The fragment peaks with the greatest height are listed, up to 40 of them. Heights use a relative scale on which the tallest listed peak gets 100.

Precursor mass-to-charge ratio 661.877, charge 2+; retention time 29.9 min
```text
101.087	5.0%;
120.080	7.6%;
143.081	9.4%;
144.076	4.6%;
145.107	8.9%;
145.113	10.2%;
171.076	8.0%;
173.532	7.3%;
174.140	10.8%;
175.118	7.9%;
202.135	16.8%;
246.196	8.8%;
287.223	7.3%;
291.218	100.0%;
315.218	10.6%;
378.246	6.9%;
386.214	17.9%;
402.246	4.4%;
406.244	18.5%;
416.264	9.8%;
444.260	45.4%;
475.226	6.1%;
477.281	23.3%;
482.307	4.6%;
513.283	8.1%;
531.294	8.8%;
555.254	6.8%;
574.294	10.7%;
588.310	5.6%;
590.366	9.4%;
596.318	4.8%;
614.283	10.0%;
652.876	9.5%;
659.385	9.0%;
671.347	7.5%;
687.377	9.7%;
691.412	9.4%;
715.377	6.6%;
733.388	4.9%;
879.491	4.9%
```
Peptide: [+144.1021]-GLESTTLADK[+144.1021]
Probability: 99%
Modified residues: an iTRAQ 4-plex tag on the N-terminus and an iTRAQ 4-plex tag on K10 | Monoisotopic mass: 1321.7333 Da | Share of listed intensity explained: 63% | Species: Homo sapiens | Neutral mass: 1321.739 Da | Order not shown by the fragments: none
Peak identities:
| m/z | ion |
|---|---|
| 291.218 | y1 |
| 444.260 | b3 |
| 477.281 | y3 |
| 406.244 | y2 |
| 202.135 | b1 |
| 174.140 | a1 |
| 315.218 | b2 |
| 416.264 | a3 |
| 652.876 | p-18^2 |
| 691.412 | y5 |
| 590.366 | y4 |
| 531.294 | b4 |
| 513.283 | b4-18 |
| 287.223 | a2 |
| 715.377 | b6-18 |
| 733.388 | b6 |
| 879.491 | y7 |

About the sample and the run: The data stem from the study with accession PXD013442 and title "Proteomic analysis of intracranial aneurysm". Sample source (organism): Homo sapiens. Pooled tissue disrupted in liquid nitrogen, lysed in 0.5% SDS/100 mM TEAB, BCA assay; serum pooled and depleted with MARS-14 column; iTRAQ labelling; LC-MS/MS on LTQ Orbitrap. Sample details: material: brain vessel tissue; groups in itraq mix: control and three intracranial aneurysm subgroups (pooled). Proteins were digested with trypsin. Precursors were fragmented using HCD; instrument: LTQ Orbitrap.